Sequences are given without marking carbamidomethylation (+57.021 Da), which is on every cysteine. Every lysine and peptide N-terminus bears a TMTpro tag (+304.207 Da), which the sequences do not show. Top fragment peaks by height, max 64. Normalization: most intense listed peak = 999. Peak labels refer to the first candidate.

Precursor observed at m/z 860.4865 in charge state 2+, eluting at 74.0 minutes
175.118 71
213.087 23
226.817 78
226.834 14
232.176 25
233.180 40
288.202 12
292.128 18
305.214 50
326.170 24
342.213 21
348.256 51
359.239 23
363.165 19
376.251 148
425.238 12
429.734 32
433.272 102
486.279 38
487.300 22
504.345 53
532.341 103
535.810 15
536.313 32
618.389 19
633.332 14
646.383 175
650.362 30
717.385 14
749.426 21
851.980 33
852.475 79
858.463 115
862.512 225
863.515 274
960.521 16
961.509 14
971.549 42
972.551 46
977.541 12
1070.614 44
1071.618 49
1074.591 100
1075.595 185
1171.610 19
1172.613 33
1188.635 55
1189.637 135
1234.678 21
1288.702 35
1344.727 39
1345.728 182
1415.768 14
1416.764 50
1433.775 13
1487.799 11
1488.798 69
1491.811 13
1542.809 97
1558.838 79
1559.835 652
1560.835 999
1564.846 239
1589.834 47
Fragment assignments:
- 862.512: y7
- 646.383: b4
- 376.251: b1
- 858.463: b6
- 532.341: b3
- 433.272: b2
- 1074.591: y9
- 175.118: y1
- 1188.635: y10
- 504.345: a3
- 348.256: a1
- 305.214: cleaved tag
- 1071.618: b8 M+1
- 972.551: b7 M+1
- 1070.614: b8
- 971.549: b7
- 1344.727: y12
- 851.980: precursor-NH3++
- 650.362: y5
- 326.170: int. PDL
- 359.239: y3
- 487.300: y4
- 342.213: y3-NH3
- 749.426: y6
- 1171.610: y10-NH3
- 618.389: a4
- 363.165: int. YQA
- 960.521: y8-NH3
- 633.332: y5-NH3
- 977.541: y8
- 425.238: int. PDLV
- 288.202: y2
Proposed peptide: AGVNPDLVYQAIR
Assignment confidence: 0.99
Molecular formula: C71[13C]7H127N19[15N]2O22
Error: -3.2 ppm
Explained intensity: 33%
Order taken from the database: none

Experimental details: Protein cleavage by trypsin. What were the spectra measured on? Orbitrap Fusion Lumos.